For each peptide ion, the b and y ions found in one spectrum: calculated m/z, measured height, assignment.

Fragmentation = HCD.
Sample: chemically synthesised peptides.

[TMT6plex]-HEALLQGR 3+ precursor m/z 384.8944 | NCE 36
{175.119, 59%} y1
{184.118, 22%} b1++
{232.140, 22%} y2
{248.639, 35%} b2++
{284.158, 25%} b3++
{360.199, 52%} y3
{367.229, 100%} b1
{473.283, 70%} y4
{496.272, 78%} b2
{567.309, 65%} b3
{586.367, 23%} y5
{657.404, 9%} y6
{680.393, 9%} b4

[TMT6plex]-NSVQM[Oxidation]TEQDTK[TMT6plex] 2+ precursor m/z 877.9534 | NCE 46
{344.213, 61%} b1
{376.276, 49%} y1
{431.245, 100%} b2
{477.323, 91%} y2
{530.314, 53%} b3
{592.350, 21%} y3
{658.372, 37%} b4
{720.409, 14%} y4
{849.452, 19%} y5

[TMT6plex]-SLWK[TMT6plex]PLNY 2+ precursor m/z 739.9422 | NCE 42
{182.081, 7%} y1
{296.124, 13%} y2
{317.202, 72%} b1
{409.208, 2%} y3
{430.286, 100%} b2
{487.315, 85%} b4++
{506.261, 12%} y4
{535.842, 4%} b5++
{592.384, 18%} b6++
{616.366, 78%} b3
{649.405, 19%} b7++
{863.519, 28%} y5
{973.624, 8%} b4
{1049.598, 7%} y6
{1162.682, 4%} y7

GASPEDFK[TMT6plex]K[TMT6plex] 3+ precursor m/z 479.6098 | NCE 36
{129.066, 12%} b2
{216.098, 7%} b3
{367.270, 17%} y2++
{376.276, 30%} y1
{440.805, 53%} y3++
{498.318, 86%} y4++
{562.839, 100%} y5++
{611.366, 60%} y6++
{654.882, 9%} y7++

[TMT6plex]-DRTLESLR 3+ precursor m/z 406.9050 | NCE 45
{175.119, 100%} y1
{251.153, 16%} b2++
{288.203, 10%} y2
{301.677, 10%} b3++
{345.197, 32%} b1
{358.219, 11%} b4++
{375.235, 34%} y3
{422.740, 12%} b5++
{437.759, 3%} y7++
{466.256, 2%} b6++
{501.298, 1%} b2
{504.278, 27%} y4
{617.362, 13%} y5
{718.409, 9%} y6
{844.473, 2%} b5

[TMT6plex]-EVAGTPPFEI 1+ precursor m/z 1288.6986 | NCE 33
{359.213, 17%} b1
{458.281, 26%} b2
{505.266, 9%} y4
{529.318, 20%} b3
{586.340, 24%} b4
{602.318, 100%} y5
{687.387, 67%} b5
{703.366, 2%} y6
{784.440, 2%} b6
{1157.604, 7%} b9

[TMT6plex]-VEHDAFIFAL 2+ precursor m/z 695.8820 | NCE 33
{132.102, 2%} y1
{203.139, 5%} y2
{350.207, 3%} y3
{391.206, 100%} b5++
{458.281, 2%} b2
{464.740, 92%} b6++
{521.282, 21%} b7++
{594.816, 3%} b8++
{710.367, 2%} b4
{781.404, 4%} b5
{928.473, 8%} b6
{1041.557, 4%} b7

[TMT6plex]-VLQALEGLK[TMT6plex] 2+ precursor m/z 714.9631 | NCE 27
{329.239, 100%} b1
{376.276, 57%} y1
{442.323, 63%} b2
{489.360, 10%} y2
{546.381, 73%} y3
{570.381, 48%} b3
{641.418, 36%} b4
{675.424, 39%} y4
{754.502, 33%} b5
{788.508, 30%} y5
{859.545, 32%} y6
{883.545, 40%} b6
{940.567, 9%} b7
{987.604, 26%} y7
{1100.688, 33%} y8

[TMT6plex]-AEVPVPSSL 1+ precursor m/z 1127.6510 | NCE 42
{132.102, 1%} y1
{219.134, 3%} y2
{301.207, 31%} b1
{306.166, 2%} y3
{403.219, 6%} y4
{430.250, 100%} b2
{529.318, 21%} b3
{626.371, 8%} b4
{725.440, 1%} b5

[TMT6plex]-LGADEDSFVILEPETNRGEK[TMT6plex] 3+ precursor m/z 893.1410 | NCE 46
{343.254, 59%} b1
{359.724, 3%} y4++
{376.276, 49%} y1
{400.276, 48%} b2
{416.746, 3%} y5++
{467.269, 9%} y6++
{471.313, 35%} b3
{505.318, 12%} y2
{562.340, 43%} y3
{580.317, 20%} y8++
{586.340, 100%} b4
{715.382, 25%} b5
{830.409, 93%} b6
{917.441, 62%} b7
{933.531, 7%} y6
{1064.510, 35%} b8
{1159.627, 24%} y8
{1163.578, 15%} b9
{1288.669, 4%} y9
{1401.754, 5%} y10

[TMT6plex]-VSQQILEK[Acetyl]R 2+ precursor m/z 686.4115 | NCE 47
{175.119, 98%} y1
{329.239, 58%} b1
{345.224, 100%} y2
{416.271, 38%} b2
{474.267, 14%} y3
{544.329, 60%} b3
{587.351, 12%} y4
{672.388, 99%} b4
{700.435, 8%} y5
{785.472, 27%} b5
{898.556, 10%} b6
{1043.584, 16%} y8

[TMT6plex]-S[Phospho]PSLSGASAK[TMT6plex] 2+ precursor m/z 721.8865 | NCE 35
{376.276, 46%} y1
{397.169, 100%} b1
{447.313, 18%} y2
{523.806, 4%} y9++
{534.345, 23%} y3
{605.382, 14%} y4
{662.403, 27%} y5
{694.337, 6%} b4
{749.435, 37%} y6
{862.520, 11%} y7
{909.428, 3%} b7
{949.552, 9%} y8
{1046.604, 83%} y9

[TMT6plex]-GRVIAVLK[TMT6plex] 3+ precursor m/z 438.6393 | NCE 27
{222.150, 33%} b2++
{245.184, 10%} y2++
{271.684, 12%} b3++
{294.718, 7%} y3++
{328.226, 18%} b4++
{363.745, 29%} b5++
{376.276, 73%} y1
{413.279, 29%} b6++
{469.821, 26%} b7++
{489.360, 100%} y2
{588.428, 36%} y3
{659.465, 24%} y4
{726.482, 4%} b5
{772.549, 6%} y5
{825.551, 5%} b6
{871.618, 5%} y6